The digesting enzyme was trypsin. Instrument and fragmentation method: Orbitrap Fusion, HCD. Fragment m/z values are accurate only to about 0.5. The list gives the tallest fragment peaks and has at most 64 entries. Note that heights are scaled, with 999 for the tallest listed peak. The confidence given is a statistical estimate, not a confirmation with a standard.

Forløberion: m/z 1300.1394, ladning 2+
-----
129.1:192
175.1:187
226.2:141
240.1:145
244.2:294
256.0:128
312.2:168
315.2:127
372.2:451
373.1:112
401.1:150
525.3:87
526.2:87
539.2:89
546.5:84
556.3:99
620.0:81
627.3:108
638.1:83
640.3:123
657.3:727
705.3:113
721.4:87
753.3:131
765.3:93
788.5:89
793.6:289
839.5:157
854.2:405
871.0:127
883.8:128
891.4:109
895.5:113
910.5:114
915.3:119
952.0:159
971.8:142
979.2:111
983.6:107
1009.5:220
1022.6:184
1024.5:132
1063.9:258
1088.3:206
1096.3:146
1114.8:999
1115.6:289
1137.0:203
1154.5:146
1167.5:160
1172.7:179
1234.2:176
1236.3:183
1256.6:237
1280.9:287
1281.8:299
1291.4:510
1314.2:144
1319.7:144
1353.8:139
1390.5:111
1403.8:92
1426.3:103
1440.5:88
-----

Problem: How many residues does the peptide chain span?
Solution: 25 residues.

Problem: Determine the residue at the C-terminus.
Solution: K (lysine).

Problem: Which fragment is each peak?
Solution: y2 +PK (244.2), y3 +A (315.2), y7 (753.3), y12 (1319.7), y13 +A (1390.5), y22++ (1114.8), y24++ +QD (1236.3), b3 +KQD (372.2), b5 +PG (526.2), b6 +M (657.3), b9 +PGV (910.5), b10 +V (1009.5), y1-H2O (129.1), y2-H2O (226.2), b2-NH3 (240.1), b6-NH3 (640.3), prec-H2O++ (1291.4), b3 isotope (373.1)

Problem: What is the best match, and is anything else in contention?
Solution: KQDPGMPGVVSLATNSTYYSTSAPK
Chance of being right: 99%

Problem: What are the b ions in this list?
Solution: b3, b5, b6, b9 and b10.

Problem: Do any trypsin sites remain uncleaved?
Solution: 1, located after K1.

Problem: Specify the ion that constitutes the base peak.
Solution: The peak at m/z 1114.8 belongs to y22++, i.e. the last 22 residues (PGMPGVVSLATNSTYYSTSAPK), charge 2+.

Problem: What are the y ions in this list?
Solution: y2, y3, y7, y12, y13, y22 and y24.